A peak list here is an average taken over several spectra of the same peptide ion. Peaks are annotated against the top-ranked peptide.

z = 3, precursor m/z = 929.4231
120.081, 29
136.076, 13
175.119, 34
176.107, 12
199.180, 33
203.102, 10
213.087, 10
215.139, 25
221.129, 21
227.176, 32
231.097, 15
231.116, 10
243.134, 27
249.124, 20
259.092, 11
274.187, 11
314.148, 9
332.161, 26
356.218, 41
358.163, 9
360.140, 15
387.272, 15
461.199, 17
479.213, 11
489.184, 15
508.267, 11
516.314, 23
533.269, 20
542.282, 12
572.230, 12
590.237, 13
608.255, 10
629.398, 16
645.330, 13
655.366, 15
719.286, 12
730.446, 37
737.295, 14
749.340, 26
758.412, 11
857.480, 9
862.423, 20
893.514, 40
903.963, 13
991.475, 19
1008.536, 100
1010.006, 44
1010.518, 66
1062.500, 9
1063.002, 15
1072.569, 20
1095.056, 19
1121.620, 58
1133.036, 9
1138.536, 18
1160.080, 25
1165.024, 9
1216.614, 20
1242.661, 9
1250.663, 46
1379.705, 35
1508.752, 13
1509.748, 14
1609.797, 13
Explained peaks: y_1 +R = 175.119; y_3 +WF = 508.267; y_4 +H = 645.330; y_5 +L = 758.412; y_6 +V = 857.480; y_8 +SQ = 1072.569; y_10 +AV = 1242.661; y_17^2 = 1062.500; b_2 +LE = 243.134; b_3 +D = 358.163; a_2 = 215.139; imm. F = 120.081; imm. Y = 136.076; y_17^2 iso1 = 1063.002
Best candidate: LEDTGM[+15.9949]GEQM[+15.9949]QEYAVSQVLHWFR (confidence 90%)
Mods: oxidation on M6 and oxidation on M10 | Elemental formula: C121H180N32O40S2 | Matched intensity: 17% | Residues whose order the peaks leave open: L1-E2, T4-M6, G7-Y13, A14-V15, S16-Q17, W21-F22

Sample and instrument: Sample species: Escherichia coli. Method used for fragmentation: HCD.